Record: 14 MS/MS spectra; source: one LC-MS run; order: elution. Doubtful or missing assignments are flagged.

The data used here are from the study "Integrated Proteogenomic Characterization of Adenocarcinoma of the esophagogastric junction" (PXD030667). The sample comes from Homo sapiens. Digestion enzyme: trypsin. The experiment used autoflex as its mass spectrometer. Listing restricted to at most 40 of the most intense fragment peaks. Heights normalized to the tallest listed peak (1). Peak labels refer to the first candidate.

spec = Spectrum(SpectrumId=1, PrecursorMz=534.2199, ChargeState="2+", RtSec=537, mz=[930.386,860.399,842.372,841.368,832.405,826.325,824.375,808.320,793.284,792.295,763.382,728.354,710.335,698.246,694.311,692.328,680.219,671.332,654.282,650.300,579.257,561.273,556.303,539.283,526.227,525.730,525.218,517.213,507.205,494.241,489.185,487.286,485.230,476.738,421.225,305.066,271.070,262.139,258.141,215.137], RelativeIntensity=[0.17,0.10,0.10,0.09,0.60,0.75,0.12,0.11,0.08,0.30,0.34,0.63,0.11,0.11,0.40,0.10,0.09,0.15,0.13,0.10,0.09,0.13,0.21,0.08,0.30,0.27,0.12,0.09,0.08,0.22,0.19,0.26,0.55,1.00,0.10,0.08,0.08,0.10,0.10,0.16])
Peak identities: 579.257 y5; 650.300 y6; 763.382 y7; 930.386 y8; 305.066 b2; 489.185 b4; 792.295 b7; 258.141 y2-H2O; 832.405 y8-H3PO4; 694.311 b7-H3PO4; 485.230 precursor-H3PO4++; 525.218 precursor-H2O++
Interpretation: HS[Phospho]LASTDEK (confidence 99%)
PTMs: phosphorylation on S2; Backbone bonds with an ion: 5 of 8; Protein match: Prolow-density lipoprotein receptor-related protein 1 (LRP1, Q07954)

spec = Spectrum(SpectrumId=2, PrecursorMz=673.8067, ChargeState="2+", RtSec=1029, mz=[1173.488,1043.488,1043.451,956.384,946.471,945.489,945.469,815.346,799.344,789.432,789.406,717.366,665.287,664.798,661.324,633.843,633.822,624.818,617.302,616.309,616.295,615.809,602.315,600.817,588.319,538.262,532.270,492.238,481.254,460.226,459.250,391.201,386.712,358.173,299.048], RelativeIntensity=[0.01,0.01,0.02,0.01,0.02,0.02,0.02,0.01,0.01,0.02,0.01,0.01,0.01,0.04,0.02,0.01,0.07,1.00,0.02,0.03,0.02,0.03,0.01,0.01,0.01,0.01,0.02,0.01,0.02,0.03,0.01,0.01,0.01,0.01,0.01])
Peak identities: 532.270 y4; 661.324 y5; 789.406 y6; 391.201 b3; 815.346 b6; 1043.451 b8; 1173.488 y9-NH3; 460.226 b4-H3PO4; 588.319 b5-H3PO4; 717.366 b6-H3PO4; 945.489 b8-H3PO4; 624.818 precursor-H3PO4++; 664.798 precursor-H2O++; 665.287 precursor-NH3++
Interpretation: RSFS[Phospho]KEVEER (confidence 85%) / RS[Phospho]FSKEVEER (confidence 15%)
Positional isomers that this scan does not fully resolve.
PTMs: phosphorylation on S4; Backbone bonds with an ion: 5 of 9; Protein match: Eukaryotic translation initiation factor 4 gamma 1 (EIF4G1, Q04637)

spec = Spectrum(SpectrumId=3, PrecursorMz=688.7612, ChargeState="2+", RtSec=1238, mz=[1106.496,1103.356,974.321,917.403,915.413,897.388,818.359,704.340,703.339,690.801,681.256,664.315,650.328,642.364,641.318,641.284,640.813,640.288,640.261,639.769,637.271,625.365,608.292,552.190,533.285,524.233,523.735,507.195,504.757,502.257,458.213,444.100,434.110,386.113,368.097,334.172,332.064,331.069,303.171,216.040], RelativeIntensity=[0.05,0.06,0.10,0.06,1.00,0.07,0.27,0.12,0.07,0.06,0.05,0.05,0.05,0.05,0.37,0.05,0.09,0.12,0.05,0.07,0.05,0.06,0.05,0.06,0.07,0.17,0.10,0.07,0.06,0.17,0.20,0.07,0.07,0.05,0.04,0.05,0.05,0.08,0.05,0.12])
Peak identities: 502.257 y4; 703.339 y6; 818.359 y7; 915.413 y8; 458.213 y8++; 523.735 y9++; 331.069 b2; 444.100 b3-H2O; 216.040 a1; 434.110 a3; 639.769 precursor-H3PO4++
Interpretation: Y[Phospho]SMPDNSPETR (confidence 60%) / YS[Phospho]MPDNSPETR (confidence 40%)
Positional isomers that this scan does not fully resolve.
Protein match: Tensin-1 (TNS1, Q9HBL0)

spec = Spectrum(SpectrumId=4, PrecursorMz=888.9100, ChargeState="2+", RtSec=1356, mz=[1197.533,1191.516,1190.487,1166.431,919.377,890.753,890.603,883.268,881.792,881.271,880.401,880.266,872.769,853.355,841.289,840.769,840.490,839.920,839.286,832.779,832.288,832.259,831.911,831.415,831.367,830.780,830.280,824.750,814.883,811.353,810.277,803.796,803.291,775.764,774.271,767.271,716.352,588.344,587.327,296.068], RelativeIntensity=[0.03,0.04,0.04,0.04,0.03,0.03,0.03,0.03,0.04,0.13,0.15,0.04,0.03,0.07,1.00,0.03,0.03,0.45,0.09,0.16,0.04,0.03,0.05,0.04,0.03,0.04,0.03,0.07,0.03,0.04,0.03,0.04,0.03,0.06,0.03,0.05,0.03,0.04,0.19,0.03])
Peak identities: 587.327 y5; 919.377 b8; 1190.487 b10; 839.920 precursor-H3PO4++; 880.401 precursor-NH3++
Interpretation: RSS[Phospho]QPPADRDPAPFR (confidence 30%) / RS[Phospho]SQPPADRDPAPFR (confidence 25%)
Positional isomers that this scan does not fully resolve.

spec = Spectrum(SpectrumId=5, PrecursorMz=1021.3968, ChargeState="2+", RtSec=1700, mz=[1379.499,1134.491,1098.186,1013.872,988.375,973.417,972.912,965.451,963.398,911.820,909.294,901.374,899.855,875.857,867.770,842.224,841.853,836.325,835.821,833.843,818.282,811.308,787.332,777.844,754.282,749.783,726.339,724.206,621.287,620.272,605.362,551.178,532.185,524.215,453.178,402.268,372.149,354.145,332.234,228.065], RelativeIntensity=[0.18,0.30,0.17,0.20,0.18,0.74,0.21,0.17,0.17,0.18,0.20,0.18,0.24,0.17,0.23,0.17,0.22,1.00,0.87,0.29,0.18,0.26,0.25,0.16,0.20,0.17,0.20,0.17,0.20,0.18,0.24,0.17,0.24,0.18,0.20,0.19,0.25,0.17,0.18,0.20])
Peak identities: 402.268 y4; 835.821 y16++; 899.855 y17++; 372.149 b3; 909.294 b8; 836.325 y16++ M+1
Interpretation: DQQPSGS[Phospho]EGEDDDAEAALK (confidence 45%) / DQQPS[Phospho]GSEGEDDDAEAALK (confidence 15%)
Positional isomers that this scan does not fully resolve.

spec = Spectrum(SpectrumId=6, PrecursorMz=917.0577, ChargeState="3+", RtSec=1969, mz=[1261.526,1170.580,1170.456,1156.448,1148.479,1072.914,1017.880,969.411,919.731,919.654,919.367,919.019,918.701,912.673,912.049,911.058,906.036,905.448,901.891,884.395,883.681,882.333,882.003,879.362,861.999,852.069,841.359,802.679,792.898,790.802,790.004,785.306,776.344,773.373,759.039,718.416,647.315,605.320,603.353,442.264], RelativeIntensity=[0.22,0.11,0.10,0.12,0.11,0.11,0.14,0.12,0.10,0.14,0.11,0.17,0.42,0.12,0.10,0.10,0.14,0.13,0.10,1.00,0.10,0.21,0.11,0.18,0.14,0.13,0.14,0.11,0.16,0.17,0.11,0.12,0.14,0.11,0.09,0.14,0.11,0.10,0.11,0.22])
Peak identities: 790.802 y12++; 1072.914 y17++; 1261.526 y20++; 442.264 b4; 605.320 b5; 718.416 b6; 1156.448 y9-H3PO4; 884.395 precursor-H3PO4+++; 911.058 precursor-H2O+++
Interpretation: VQLTYLPHGC[Carbamidomethyl]PKTSS[Phospho]EEEDS[Phospho]RR (confidence 25%) / VQLTYLPHGC[Carbamidomethyl]PKTS[Phospho]SEEEDS[Phospho]RR (confidence 25%) / VQLTYLPHGC[Carbamidomethyl]PKTS[Phospho]S[Phospho]EEEDSRR (confidence 15%) / VQLTYLPHGC[Carbamidomethyl]PKT[Phospho]SSEEEDS[Phospho]RR (confidence 10%)
Positional isomers that this scan does not fully resolve.

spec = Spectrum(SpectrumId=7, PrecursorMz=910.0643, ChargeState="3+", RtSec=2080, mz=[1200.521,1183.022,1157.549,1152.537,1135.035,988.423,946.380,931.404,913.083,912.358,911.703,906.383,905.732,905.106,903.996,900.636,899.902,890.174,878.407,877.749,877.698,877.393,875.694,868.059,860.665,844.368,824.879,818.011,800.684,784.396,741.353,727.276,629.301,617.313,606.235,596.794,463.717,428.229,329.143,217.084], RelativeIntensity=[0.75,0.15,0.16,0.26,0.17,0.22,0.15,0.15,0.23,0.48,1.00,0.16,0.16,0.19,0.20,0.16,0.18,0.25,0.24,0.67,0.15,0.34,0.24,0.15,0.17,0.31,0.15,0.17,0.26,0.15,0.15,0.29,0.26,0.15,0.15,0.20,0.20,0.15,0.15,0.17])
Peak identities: 727.276 y7; 931.404 y18++; 1200.521 y23++; 329.143 b4; 428.229 y4-H2O; 629.301 y7-H3PO4; 463.717 y10-H3PO4++; 844.368 b17-NH3++; 877.393 precursor-H3PO4+++
Interpretation: GAAEPEAQLSNHLAEEGPAEGS[Phospho]GEAAR (confidence 60%)

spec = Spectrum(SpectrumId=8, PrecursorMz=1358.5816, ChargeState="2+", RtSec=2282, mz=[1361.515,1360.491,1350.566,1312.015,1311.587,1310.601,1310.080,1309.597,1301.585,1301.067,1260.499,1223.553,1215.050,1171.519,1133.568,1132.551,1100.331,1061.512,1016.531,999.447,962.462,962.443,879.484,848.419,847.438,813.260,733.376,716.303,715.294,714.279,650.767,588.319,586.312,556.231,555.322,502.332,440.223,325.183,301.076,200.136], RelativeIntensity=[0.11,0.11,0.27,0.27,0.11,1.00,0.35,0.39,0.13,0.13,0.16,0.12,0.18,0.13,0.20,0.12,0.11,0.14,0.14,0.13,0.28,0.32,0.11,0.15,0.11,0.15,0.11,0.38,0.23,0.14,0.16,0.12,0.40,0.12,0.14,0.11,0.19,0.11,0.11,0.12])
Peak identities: 586.312 y5; 733.376 y6; 847.438 y7; 962.462 y8; 1061.512 y9; 1132.551 y10; 813.260 b7; 715.294 b7-H3PO4; 650.767 b13-H3PO4++; 1309.597 precursor-H3PO4++; 325.183 internal PQV
Interpretation: S[Phospho]SAEDRSPENTGSSVAVDNFPQVDK (confidence 45%) / SSAEDRS[Phospho]PENTGSSVAVDNFPQVDK (confidence 30%) / SS[Phospho]AEDRSPENTGSSVAVDNFPQVDK (confidence 10%)
Positional isomers that this scan does not fully resolve.
Protein match: Coiled-coil domain-containing protein 186 (CCDC186, Q7Z3E2)

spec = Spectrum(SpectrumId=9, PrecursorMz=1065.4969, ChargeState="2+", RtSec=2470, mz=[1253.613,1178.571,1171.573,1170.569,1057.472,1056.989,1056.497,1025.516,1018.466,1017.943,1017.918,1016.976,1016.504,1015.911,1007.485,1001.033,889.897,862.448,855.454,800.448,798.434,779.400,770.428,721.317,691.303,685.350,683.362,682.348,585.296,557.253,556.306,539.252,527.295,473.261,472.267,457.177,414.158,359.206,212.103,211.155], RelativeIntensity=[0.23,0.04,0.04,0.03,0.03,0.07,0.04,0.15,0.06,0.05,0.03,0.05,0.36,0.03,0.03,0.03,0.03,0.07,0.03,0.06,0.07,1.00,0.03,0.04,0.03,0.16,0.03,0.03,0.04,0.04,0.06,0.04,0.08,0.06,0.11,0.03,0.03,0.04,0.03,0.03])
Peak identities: 359.206 y3; 585.296 y5; 682.348 y6; 779.400 y7; 556.306 b6; 685.350 b7; 798.434 b8; 855.454 b9; 1170.569 b11; 862.448 y8-H3PO4; 1253.613 b12-H3PO4; 1016.504 precursor-H3PO4++; 1056.497 precursor-H2O++; 1056.989 precursor-NH3++; 1171.573 b11 M+1
Interpretation: KGSPVSEIGWET[Phospho]PPPESPR (confidence 99%)
PTMs: phosphorylation on T12; Backbone bonds with an ion: 9 of 18; Protein match: Beta-1-syntrophin (SNTB1, Q13884)

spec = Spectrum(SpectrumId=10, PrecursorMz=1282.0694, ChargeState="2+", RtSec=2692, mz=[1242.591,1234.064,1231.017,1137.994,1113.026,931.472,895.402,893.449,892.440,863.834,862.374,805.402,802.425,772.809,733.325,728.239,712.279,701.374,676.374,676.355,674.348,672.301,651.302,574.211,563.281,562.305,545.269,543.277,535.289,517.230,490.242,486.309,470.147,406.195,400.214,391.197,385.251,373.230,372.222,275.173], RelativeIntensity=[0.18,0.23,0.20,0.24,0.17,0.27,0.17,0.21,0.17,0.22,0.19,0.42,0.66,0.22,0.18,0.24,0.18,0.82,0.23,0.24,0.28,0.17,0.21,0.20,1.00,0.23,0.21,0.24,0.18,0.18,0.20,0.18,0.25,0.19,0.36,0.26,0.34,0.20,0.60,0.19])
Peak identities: 275.173 y2; 372.222 y3; 701.374 y6; 802.425 y7; 931.472 y8; 400.214 b4; 563.281 b5; 676.374 b6; 805.402 b7; 892.440 b8; 895.402 y16-H3PO4++; 1137.994 y19-NH3++; 545.269 b5-H2O; 535.289 a5; 391.197 internal VQY; 406.195 internal YIE
Interpretation: TAVQYIESS[Phospho]DSEEIETSELPQK (confidence 35%) / TAVQYIESSDS[Phospho]EEIETSELPQK (confidence 35%) / TAVQYIES[Phospho]SDSEEIETSELPQK (confidence 20%)
Positional isomers that this scan does not fully resolve.
Protein match: Helicase-like transcription factor (HLTF, Q14527)

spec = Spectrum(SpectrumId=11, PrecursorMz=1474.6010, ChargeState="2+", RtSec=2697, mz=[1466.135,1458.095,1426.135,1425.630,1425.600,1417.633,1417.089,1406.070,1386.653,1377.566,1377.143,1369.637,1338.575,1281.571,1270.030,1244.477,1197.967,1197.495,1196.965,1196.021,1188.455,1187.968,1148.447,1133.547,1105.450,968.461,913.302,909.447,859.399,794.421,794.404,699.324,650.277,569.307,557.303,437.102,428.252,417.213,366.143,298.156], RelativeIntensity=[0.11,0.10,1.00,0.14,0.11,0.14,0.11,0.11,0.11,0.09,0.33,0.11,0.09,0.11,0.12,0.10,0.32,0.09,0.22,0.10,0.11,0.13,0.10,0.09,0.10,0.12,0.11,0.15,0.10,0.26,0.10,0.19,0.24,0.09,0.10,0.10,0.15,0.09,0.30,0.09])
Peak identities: 794.421 y7; 859.399 b8; 1148.447 b21-NH3++; 1338.575 b25-H3PO4++; 1425.630 precursor-H3PO4++
Interpretation: ELAITDSEHSDAEVS[Phospho]C[Carbamidomethyl]TDNGTFNLSR (confidence 20%) / ELAITDSEHS[Phospho]DAEVSC[Carbamidomethyl]TDNGTFNLSR (confidence 15%) / ELAITDSEHSDAEVSC[Carbamidomethyl]T[Phospho]DNGTFNLSR (confidence 15%)
Positional isomers that this scan does not fully resolve.

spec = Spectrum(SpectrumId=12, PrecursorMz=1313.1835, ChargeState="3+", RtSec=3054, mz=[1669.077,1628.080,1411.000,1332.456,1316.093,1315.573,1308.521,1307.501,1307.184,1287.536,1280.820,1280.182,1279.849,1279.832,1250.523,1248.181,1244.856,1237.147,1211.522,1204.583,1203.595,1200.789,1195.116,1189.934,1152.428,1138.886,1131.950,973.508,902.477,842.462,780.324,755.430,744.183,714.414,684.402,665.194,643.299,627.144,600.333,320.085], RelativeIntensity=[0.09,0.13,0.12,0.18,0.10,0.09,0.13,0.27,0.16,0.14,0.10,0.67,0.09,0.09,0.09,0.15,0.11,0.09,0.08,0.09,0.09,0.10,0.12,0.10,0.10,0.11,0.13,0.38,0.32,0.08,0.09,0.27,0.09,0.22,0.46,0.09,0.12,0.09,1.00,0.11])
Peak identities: 684.402 y6; 755.430 y7; 902.477 y8; 973.508 y9; 1203.595 y11; 1237.147 y33+++; 643.299 b6; 1332.456 b23++; 1307.184 precursor-H2O+++; 1307.501 precursor-NH3+++
Interpretation: IDEPSTPYHS[Phospho]MMGDDEDAC[Carbamidomethyl]SDTEATEAM[Oxidation]APDILAR (confidence 20%) / IDEPSTPYHSMMGDDEDAC[Carbamidomethyl]S[Phospho]DTEATEAM[Oxidation]APDILAR (confidence 15%) / IDEPSTPYHSMMGDDEDAC[Carbamidomethyl]SDT[Phospho]EATEAM[Oxidation]APDILAR (confidence 10%) / IDEPST[Phospho]PYHSMMGDDEDAC[Carbamidomethyl]SDTEATEAM[Oxidation]APDILAR (confidence 5%)
Positional isomers that this scan does not fully resolve.

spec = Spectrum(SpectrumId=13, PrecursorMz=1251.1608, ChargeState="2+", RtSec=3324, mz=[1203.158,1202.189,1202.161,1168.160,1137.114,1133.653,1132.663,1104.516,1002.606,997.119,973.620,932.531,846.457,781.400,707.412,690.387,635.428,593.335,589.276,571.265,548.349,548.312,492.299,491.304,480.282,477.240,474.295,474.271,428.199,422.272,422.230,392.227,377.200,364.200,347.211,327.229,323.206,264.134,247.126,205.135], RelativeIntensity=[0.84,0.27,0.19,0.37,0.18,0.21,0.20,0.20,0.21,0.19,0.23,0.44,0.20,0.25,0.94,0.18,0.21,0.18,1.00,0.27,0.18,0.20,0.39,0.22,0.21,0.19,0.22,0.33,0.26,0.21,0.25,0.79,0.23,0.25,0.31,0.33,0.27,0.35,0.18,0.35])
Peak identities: 707.412 y6; 932.531 y9; 1132.663 y11; 589.276 b5; 593.335 y5-NH3; 690.387 y6-NH3; 264.134 b3-H3PO4; 392.227 b4-H3PO4; 491.304 b5-H3PO4; 571.265 b5-H2O; 781.400 b7-H2O; 1202.161 precursor-H3PO4++; 323.206 internal PPK
Interpretation: S[Phospho]PPKVPIVIQDDSLPAGPPPQIR (confidence 90%)
PTMs: phosphorylation on S1; Backbone bonds with an ion: 4 of 22; Protein match: SUZ RNA-binding domain-containing (SZRD1, Q7Z422)

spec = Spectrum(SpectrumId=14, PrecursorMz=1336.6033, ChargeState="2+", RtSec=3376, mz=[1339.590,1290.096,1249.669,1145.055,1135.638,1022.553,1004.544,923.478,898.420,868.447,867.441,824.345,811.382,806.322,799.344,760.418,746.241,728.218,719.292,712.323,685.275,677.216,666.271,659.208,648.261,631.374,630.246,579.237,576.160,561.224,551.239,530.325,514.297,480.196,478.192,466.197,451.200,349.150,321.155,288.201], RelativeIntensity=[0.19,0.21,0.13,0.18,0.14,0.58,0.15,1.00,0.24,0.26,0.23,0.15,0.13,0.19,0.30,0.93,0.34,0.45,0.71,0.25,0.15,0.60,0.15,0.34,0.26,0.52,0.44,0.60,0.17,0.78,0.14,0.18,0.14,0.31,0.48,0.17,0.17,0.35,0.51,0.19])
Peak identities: 288.201 y2; 530.325 y4; 631.374 y5; 760.418 y6; 923.478 y7; 1022.553 y8; 1135.638 y9; 1249.669 y10; 867.441 y15++; 1004.544 y8-H2O; 1145.055 y21-NH3++; 576.160 b5-NH3; 677.216 b6-NH3
Interpretation: QAS[Phospho]PETSASPDGSQNLVYETELLR (confidence 65%) / QASPETSAS[Phospho]PDGSQNLVYETELLR (confidence 15%)
Positional isomers that this scan does not fully resolve.